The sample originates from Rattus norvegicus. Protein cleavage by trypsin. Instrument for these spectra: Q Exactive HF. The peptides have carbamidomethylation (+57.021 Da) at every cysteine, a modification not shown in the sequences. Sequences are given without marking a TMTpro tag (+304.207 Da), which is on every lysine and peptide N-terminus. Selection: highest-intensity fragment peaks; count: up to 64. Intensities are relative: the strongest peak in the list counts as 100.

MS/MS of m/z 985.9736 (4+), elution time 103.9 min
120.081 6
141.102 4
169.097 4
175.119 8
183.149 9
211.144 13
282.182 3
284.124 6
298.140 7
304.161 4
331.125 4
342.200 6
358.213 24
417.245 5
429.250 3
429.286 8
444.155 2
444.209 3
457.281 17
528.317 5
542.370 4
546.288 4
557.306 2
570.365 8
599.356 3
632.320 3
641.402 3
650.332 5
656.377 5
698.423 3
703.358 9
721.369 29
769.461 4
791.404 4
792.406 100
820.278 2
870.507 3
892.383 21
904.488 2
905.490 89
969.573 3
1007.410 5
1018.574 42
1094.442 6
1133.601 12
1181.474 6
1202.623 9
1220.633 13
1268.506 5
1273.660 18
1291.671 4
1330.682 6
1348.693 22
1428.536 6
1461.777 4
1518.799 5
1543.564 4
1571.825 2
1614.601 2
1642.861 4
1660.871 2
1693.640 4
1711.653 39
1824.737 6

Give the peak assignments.
175.119 [y1] | 304.161 [y2] | 417.245 [y3] | 546.288 [y4] | 892.383 [y7] | 1007.410 [y8] | 1094.442 [y9] | 1181.474 [y10] | 1268.506 [y11] | 1428.536 [y12] | 1543.564 [y13] | 1614.601 [y14] | 1711.653 [y15] | 1824.737 [y16] | 650.332 [b3] | 721.369 [b4] | 792.406 [b5] | 905.490 [b6] | 1018.574 [b7] | 1133.601 [b8] | 1220.633 [b9] | 1291.671 [b10] | 1348.693 [b11] | 1461.777 [b12] | 1518.799 [b13] | 1660.871 [b15] | 1693.640 [y15-H2O] | 632.320 [b3-H2O] | 703.358 [b4-H2O] | 1202.623 [b9-H2O] | 1273.660 [b10-H2O] | 1330.682 [b11-H2O] | 1571.825 [b14-H2O] | 1642.861 [b15-H2O] | 141.102 [internal AP-CO] | 169.097 [internal AP] | 183.149 [internal PL-CO] | 211.144 [internal PL] | 282.182 [internal APL] | 284.124 [internal PAD] | 331.125 [internal DSAG] | 342.200 [internal LLD] | 358.213 [internal PLF] | 429.250 [internal APLF] | 444.155 [internal PADC] | 457.281 [internal PLFV] | 570.365 [internal PLFVL] | 120.081 [F immonium]

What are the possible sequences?
DETAALLDSAGLGAAPLFVLPADCSSSDGCEELER (firm, 99%)

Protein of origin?
Immunity-related GTPase Q (Irgq, A0ABK0M2S5), residues 249 to 283; it is shared, with other genes numbering 1.